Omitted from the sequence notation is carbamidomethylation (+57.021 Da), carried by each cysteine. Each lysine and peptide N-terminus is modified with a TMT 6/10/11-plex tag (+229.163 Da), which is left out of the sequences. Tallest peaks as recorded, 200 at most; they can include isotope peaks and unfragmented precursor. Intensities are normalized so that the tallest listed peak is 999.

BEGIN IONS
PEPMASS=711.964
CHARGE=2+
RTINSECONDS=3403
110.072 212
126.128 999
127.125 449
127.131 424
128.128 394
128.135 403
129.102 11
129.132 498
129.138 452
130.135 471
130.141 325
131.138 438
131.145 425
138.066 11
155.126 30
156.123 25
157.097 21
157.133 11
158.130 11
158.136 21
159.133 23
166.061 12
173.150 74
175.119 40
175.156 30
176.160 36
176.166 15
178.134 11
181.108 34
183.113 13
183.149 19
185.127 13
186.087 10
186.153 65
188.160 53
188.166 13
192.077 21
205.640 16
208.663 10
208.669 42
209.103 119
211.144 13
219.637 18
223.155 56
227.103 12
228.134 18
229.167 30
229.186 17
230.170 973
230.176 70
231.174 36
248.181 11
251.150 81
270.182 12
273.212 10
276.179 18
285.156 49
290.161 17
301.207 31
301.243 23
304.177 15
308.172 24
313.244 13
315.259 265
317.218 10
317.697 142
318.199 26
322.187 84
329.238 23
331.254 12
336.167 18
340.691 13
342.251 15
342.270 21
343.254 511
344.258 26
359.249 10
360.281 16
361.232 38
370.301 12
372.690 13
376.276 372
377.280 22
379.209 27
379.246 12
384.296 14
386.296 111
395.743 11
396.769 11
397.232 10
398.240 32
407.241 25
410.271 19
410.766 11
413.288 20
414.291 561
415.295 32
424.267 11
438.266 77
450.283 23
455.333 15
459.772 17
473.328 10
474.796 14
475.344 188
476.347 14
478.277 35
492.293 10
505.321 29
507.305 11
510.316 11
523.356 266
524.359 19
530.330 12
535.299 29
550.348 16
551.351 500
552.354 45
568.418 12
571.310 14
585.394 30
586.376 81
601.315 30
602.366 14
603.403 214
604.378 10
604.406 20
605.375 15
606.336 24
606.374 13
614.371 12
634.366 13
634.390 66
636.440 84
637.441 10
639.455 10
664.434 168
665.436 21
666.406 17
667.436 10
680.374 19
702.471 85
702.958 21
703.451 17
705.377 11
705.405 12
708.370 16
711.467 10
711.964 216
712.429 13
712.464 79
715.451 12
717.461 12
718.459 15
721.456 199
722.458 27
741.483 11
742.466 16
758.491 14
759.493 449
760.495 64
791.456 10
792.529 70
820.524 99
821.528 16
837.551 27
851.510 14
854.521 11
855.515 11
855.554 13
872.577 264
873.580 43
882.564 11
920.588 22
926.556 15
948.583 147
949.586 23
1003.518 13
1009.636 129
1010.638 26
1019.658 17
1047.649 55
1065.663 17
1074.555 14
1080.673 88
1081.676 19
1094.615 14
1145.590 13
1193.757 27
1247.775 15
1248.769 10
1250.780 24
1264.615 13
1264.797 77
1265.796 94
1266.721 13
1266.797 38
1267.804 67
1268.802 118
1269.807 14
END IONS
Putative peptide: LAHLGVQVK, probability 0.99
Modifications: only the fixed ones
Formula: C60[13C]8H117N15[15N]2O15
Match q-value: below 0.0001
Stretches of unproven order: none
Peak labels:
110.072  Imm-H
126.128  reporter ion
127.125  reporter ion
127.131  reporter ion
128.128  reporter ion
128.135  reporter ion
129.102  internal GV-CO
129.132  reporter ion
129.138  reporter ion
130.135  reporter ion
130.141  reporter ion
131.138  reporter ion
131.145  reporter ion
157.097  internal GV
181.108  internal AH-CO
209.103  internal AH
223.155  internal HL-CO
228.134  internal VQ
230.170  tag ion
231.174  tag ion 13C
251.150  internal HL
270.182  internal LGV
285.156  internal GVQ
308.172  internal HLG
315.259  a1
322.187  internal AHL
343.254  b1
344.258  b1 13C
359.249  y1-NH3
361.232  b5++
376.276  y1
377.280  y1 13C
379.209  internal AHLG
386.296  a2
398.240  internal LGVQ
407.241  internal HLGV
410.766  b6++
414.291  b2
415.295  b2 13C
474.796  b7++
475.344  y2
476.347  y2 13C
505.321  y7++
523.356  a3
524.359  a3 13C
551.351  b3
552.354  b3 13C
585.394  y3-H2O
586.376  y3-NH3
603.403  y3
604.406  y3 13C
636.440  a4
637.441  a4 13C
664.434  b4
665.436  b4 13C
702.471  y4
702.958  p-H2O++
703.451  p-NH3++
711.964  p++
712.464  p++ 13C
721.456  b5
722.458  b5 13C
742.466  y5-NH3
759.493  y5
760.495  y5 13C
792.529  a6
820.524  b6
821.528  b6 13C
855.554  y6-NH3
872.577  y6
873.580  y6 13C
920.588  a7
948.583  b7
949.586  b7 13C
1009.636  y7
1010.638  y7 13C
1019.658  a8
1047.649  b8
1080.673  y8
1081.676  y8 13C

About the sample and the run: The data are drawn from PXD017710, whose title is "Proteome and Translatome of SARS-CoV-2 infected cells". Sample species: Homo sapiens. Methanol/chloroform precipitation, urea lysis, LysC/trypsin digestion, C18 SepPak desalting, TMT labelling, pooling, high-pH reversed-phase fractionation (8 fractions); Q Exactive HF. Proteins were digested with trypsin. Fragmentation was carried out by HCD, with Q Exactive HF as the instrument.